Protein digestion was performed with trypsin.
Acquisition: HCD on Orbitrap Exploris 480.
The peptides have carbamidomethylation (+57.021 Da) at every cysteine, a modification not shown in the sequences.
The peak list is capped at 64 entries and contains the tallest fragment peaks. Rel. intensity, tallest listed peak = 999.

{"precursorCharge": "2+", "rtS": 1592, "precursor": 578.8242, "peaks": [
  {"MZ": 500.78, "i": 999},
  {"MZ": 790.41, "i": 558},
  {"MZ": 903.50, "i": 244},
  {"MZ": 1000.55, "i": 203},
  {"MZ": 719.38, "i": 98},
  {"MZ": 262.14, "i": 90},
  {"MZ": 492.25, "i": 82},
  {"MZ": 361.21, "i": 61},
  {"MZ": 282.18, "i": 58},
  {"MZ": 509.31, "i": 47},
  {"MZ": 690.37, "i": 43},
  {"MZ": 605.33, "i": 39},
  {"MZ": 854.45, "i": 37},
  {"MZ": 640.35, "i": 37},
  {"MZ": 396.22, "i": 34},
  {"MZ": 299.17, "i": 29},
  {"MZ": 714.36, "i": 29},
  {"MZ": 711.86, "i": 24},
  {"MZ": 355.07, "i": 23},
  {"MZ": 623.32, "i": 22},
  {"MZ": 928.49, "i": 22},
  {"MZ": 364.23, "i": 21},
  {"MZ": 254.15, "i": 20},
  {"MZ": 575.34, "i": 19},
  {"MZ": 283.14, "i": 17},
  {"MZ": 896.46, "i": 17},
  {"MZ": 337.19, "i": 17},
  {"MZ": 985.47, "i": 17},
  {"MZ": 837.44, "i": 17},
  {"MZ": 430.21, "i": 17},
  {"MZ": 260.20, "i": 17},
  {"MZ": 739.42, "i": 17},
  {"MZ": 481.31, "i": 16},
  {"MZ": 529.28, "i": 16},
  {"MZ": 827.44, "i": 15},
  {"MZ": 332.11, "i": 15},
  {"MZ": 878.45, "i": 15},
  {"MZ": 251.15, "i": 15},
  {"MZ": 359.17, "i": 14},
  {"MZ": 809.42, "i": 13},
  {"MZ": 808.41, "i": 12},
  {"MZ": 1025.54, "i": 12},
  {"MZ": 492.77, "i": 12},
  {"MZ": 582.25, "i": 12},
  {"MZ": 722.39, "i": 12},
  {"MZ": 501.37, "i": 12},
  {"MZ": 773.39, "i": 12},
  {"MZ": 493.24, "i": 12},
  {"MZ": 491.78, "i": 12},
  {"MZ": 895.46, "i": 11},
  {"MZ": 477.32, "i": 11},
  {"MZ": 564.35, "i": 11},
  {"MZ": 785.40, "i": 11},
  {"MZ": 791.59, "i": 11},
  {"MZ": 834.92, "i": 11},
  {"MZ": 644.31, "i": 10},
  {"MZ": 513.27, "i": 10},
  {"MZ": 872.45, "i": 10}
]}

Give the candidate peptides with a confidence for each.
{"GVPLANLMVDK": 0.99}

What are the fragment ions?
y2 +DK 262.14
y3 +V 361.21
y4 +M 492.25
y5 +L 605.33
y6 +N 719.38
y7 +A 790.41
y8 +L 903.50
y9 +P 1000.55
y9^2+ 500.78
b3 +GVP 254.15
y7-17 773.39
y9-18^2+ 491.78
int(PLA) 282.18
int(LAN) 299.17
int(PLAN) 396.22
int(ANLM) 430.21
int(PLANL) 509.31
int(PLANLM) 640.35
Probable co-eluting peptide: MPTIAAFSYR/2 at m/z 578.79, with y6 714.36, y7 827.44, y8 928.49, y9 1025.54